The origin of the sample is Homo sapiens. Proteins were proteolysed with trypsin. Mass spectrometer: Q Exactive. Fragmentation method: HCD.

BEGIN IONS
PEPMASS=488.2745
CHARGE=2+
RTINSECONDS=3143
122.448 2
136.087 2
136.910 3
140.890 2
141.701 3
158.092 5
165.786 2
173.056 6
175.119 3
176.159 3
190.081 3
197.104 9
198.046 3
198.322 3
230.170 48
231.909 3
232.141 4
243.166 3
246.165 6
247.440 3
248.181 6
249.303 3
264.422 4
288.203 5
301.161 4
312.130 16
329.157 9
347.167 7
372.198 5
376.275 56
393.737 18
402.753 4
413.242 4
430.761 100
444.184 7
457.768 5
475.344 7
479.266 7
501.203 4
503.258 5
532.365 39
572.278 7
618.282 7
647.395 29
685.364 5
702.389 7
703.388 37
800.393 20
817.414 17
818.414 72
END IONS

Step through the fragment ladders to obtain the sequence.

Given a precursor m/z of 488.2745 and a charge of 2+, the neutral mass equals 974.534 Da.

y series from the C-terminal end, starting value H2O + H+ (19.018):
y1 376.275: +357.257 = K(+229.16)
y2 475.344: +99.069 = V
y3 532.365: +57.021 = G
y4 647.395: +115.030 = D
End of the y ladder to MH+: 328.15 = a gap, not read here

Take a proton (1.007) as the start and read the b series from the N-terminus:
b2 173.056: +172.049 = perhaps D + G (order unknown)
b3 329.157: +156.101 = R
b4 444.184: +115.027 = D
b5 501.203: +57.019 = G
Last b ion to MH+ minus water: 456.33 = perhaps K(+229.16) + V (order unknown)

The steps fix <172.049>RDGVK[TMT6plex], where a mass stands for residues that they leave open.

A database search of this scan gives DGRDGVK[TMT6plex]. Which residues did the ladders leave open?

- DG: calculated 172.048, observed 172.049
The peptide's calculated mass is 974.535 Da.

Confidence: 0.99
Marked peaks: 173.056 is b_2 | 230.170 is intact tag | 301.161 is a_3 | 312.130 is b_3-NH3 | 329.157 is b_3 | 376.275 is y_1 | 393.737 is y_5-NH3(2+) | 430.761 is y_6(2+) | 444.184 is b_4 | 475.344 is y_2 | 479.266 is prec-H2O(2+) | 501.203 is b_5 | 532.365 is y_3 | 647.395 is y_4